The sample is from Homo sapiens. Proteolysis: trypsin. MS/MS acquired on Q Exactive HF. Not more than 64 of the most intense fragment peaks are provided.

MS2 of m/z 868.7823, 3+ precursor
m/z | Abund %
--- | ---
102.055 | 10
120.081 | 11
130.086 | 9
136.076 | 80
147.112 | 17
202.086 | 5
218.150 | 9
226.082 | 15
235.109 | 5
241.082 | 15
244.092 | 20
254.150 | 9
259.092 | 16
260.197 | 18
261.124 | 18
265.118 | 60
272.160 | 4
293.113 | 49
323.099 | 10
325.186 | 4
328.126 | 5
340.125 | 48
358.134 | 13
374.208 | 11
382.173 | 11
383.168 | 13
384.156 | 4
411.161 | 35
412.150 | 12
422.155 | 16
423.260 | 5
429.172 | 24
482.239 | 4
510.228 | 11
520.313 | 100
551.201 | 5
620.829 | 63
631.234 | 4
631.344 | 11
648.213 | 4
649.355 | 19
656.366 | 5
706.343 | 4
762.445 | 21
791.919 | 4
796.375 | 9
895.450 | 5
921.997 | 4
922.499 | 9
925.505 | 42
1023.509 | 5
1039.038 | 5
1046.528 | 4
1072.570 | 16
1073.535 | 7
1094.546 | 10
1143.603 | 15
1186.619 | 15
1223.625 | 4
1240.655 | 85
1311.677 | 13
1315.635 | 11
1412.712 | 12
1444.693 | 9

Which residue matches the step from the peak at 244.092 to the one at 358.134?
It works out to 114.042, which fits asparagine (N) (residue mass 114.043).

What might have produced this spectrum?
ENNAVYAFLGLTAPPGSKEAEVQAK (almost certain, 99%)

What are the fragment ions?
[(1240.655, "y(12)"), (136.076, "imm(Y)"), (620.829, "y(12)^2+"), (340.125, "b(3)-18"), (411.161, "b(4)-18"), (429.172, "b(4)"), (244.092, "b(2)"), (147.112, "y(1)"), (1143.603, "y(11)"), (226.082, "b(2)-18"), (358.134, "b(3)"), (1311.677, "y(13)"), (412.150, "b(4)-17"), (1412.712, "y(14)"), (120.081, "imm(F)"), (382.173, "int YAF"), (510.228, "b(5)-18"), (102.055, "a(1)"), (1444.693, "b(14)-17"), (218.150, "y(2)"), (922.499, "y(18)^2+ isotope"), (130.086, "y(1)-17"), (254.150, "int GLT-18"), (1039.038, "y(20)^2+"), (235.109, "int YA"), (272.160, "int GLT"), (1046.528, "y(10)"), (1223.625, "y(12)-17"), (921.997, "y(18)^2+"), (791.919, "y(16)^2+")]

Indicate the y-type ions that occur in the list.
y1, y2, y10, y11, y12, y13, y14, y16, y18 and y20.

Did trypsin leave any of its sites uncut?
Total missed: 1 (after K18).